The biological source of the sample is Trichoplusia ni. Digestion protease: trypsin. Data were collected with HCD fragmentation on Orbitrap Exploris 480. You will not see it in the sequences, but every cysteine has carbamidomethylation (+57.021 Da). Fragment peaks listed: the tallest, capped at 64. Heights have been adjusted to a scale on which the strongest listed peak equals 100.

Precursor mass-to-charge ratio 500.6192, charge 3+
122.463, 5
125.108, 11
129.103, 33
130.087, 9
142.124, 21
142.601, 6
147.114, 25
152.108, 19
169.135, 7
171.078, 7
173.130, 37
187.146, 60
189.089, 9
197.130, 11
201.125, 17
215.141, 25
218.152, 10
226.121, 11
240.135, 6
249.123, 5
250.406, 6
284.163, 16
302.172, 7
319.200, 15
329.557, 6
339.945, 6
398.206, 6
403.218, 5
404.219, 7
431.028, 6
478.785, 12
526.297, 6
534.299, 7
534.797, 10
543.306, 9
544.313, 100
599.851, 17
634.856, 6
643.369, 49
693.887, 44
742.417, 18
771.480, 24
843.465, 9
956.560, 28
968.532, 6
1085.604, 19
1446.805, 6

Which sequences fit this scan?
  LTSLEGQKVPQTAK	0.99

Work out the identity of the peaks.
y1-H2O 129.103; y1-NH3 130.087; y1 147.114; internal TS-H2O 171.078; a2 187.146; internal TS 189.089; b2-H2O 197.130; y2-NH3 201.125; b2 215.141; y2 218.152; internal PQ 226.121; b3-H2O 284.163; b3 302.172; y3 319.200; internal PQTA 398.206; y9++ 478.785; b5-H2O 526.297; y10-H2O++ 534.299; y10-NH3++ 534.797; y10++ 543.306; y5 544.313; y11++ 599.851; y12-NH3++ 634.856; y12++ 643.369; y13++ 693.887; y7 771.480; y9 956.560; y10 1085.604

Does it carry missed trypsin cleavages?
1 skipped, after K8.

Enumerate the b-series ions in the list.
b2 and b3.

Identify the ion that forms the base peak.
Ion: y5. m/z: 544.313. Corresponds to the last 5 residues (PQTAK), charge 1+.